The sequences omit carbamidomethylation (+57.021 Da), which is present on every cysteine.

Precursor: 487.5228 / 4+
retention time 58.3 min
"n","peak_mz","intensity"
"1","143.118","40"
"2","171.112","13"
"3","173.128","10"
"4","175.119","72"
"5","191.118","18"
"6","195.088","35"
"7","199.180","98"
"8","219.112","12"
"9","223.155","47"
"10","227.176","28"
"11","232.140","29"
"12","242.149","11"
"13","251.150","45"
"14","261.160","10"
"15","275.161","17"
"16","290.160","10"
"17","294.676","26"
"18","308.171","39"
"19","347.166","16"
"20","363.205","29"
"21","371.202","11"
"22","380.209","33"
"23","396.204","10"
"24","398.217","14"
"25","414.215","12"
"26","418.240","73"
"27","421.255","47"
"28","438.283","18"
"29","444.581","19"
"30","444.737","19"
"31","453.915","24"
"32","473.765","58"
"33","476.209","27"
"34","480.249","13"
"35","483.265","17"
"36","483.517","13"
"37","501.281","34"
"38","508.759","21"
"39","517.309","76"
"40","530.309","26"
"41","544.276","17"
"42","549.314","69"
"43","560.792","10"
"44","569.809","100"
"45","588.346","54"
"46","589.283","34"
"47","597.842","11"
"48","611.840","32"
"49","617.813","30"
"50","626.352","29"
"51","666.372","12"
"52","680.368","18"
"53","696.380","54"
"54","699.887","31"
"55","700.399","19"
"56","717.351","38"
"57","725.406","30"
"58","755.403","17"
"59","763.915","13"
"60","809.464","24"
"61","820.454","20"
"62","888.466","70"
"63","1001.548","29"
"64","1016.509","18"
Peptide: HGILQFLHIYHAVKDR (prob. 99%)
PTMs: none
Elemental formula: C91H139N27O21
Precursor mass error: -0.9 ppm
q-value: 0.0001
Ion assignments: 569.809 (y9++); 199.180 (IL-CO internal); 517.309 (y4); 418.240 (y3); 175.119 (y1); 888.466 (y7); 549.314 (b5); 473.765 (b8++); 588.346 (y5); 696.380 (b6); 421.255 (b4); 223.155 (LH-CO internal); 251.150 (LH internal); 143.118 (GI-CO internal); 308.171 (b3); 195.088 (b2); 501.281 (y8++); 380.209 (y9+++); 611.840 (b10++); 699.887 (y11++); 725.406 (y6); 626.352 (y10++); 363.205 (y6++); 1001.548 (y8); 227.176 (IL internal); 530.309 (b9++); 294.676 (y5++); 809.464 (b7); 453.915 (b11+++); 820.454 (y13++); 444.737 (y7++); 680.368 (b11++); 483.265 (precursor-NH3++++); 275.161 (b5++); 755.403 (y12-NH3++); 398.217 (FLH internal); 763.915 (y12++); 483.517 (precursor-NH3++++ 13C); 171.112 (GI internal); 414.215 (HIY internal); 242.149 (LQ internal); 290.160 (b3-H2O); 261.160 (FL internal)

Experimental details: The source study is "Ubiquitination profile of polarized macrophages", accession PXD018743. Species sampled: Mus musculus. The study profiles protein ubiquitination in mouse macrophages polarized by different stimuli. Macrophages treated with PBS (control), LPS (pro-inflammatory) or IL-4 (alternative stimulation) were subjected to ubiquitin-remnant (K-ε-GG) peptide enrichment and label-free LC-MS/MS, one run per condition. Sample details: material: macrophages; treatment: vehicle (PBS); extract: K-ε-GG ubiquitin remnant peptide enrichment. Peptides were produced with trypsin as the protease. Instrument: Q Exactive (fragmentation by HCD).